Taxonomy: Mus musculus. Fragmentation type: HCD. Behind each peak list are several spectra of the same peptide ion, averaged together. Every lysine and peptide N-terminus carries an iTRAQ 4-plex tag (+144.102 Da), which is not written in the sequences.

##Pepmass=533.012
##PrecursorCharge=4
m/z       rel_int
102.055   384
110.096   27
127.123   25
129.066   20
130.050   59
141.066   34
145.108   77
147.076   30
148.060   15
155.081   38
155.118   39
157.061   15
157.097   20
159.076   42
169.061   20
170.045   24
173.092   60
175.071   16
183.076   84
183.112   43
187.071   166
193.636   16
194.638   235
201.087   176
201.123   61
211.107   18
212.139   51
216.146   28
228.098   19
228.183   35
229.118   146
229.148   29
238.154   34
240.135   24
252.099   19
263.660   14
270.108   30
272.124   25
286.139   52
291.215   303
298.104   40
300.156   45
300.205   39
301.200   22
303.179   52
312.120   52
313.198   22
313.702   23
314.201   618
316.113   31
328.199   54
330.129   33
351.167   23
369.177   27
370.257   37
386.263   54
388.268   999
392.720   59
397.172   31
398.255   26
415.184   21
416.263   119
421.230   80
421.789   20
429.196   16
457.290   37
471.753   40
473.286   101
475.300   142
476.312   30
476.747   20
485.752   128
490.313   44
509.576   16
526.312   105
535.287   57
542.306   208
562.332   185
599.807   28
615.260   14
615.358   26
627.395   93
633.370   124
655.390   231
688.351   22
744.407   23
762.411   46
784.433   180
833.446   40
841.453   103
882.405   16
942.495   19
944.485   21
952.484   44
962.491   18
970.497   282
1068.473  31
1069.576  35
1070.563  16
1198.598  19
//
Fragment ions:
102.06  immonium E
141.07  internal-AS-H2O
145.11  cleaved tag
147.08  internal-SS-CO
157.06  internal-SS-H2O
159.08  internal-AS
169.06  internal-EG-H2O
173.09  internal-EA-CO
175.07  internal-SS
183.08  internal-EA-H2O
183.11  internal-SL-H2O
187.07  internal-EG
194.64  y2²⁺
201.09  internal-EA
201.12  internal-SL
211.11  internal-EV-H2O
216.15  b1
229.12  internal-EV
229.15  y3-H2O²⁺
238.15  y3²⁺
272.12  internal-AEA
286.14  internal-GEV
291.22  y1
298.10  internal-EGE-H2O
300.16  internal-LEG
303.18  b2
312.12  internal-EAE-H2O
316.11  internal-EGE
330.13  internal-EAE
370.26  y2-H2O
388.27  y2
398.26  b3-H2O
415.18  internal-EGEV
416.26  b3
429.20  y15⁴⁺
457.29  y3-H2O
473.29  b4
475.30  y3
542.31  b5-H3PO4
562.33  y4
615.36  y5-H2O
633.37  y5
655.39  b6-H3PO4
744.41  y6-H2O
762.41  y6
784.43  b7-H3PO4
833.45  y7
841.45  b8-H3PO4
882.41  b7
944.49  y8-H2O
962.49  y8
970.50  b9-H3PO4
1068.47  b9
1198.60  b11-H3PO4
What it could be: {"ASLGS[+79.9663]LEGEVEAEASSPK": 0.99}
Modifications: phosphorylation on S5
Explained intensity: 70%
Residues whose order the peaks leave open: S5-E7, G8-E9